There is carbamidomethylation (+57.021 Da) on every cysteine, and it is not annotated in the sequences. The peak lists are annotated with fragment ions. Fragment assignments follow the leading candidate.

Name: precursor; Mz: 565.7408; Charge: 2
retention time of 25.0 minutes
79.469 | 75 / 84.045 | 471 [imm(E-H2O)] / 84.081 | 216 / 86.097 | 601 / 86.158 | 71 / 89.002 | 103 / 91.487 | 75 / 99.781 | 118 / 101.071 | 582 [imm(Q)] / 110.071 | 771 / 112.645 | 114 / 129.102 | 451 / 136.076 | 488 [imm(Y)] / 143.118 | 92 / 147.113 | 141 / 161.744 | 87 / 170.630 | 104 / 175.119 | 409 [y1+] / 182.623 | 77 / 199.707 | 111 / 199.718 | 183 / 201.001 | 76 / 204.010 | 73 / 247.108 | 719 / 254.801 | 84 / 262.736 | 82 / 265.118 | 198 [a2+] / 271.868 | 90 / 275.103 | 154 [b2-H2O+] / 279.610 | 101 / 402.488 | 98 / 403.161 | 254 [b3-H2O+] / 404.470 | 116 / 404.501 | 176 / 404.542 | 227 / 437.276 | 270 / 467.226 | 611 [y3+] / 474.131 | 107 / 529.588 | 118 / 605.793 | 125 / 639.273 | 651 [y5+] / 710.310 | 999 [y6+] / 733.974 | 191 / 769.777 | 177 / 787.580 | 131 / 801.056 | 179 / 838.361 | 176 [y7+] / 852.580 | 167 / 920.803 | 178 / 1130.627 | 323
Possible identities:
- EYQAGDYER (confident, 99%)
Chemical formula: C48H67N13O19
Bond coverage: 5 of 8
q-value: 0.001
Protein: protein O-GlcNAc transferase (G4VCM2)
Protein's organism: Schistosoma mansoni
Precursor neutral mass: 1129.467 Da

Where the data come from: Origin (species): Schistosoma mansoni. Recorded for this sample: material: esophageal fragment; time: adult, 45 days after mouse infection. Digestion was done with trypsin.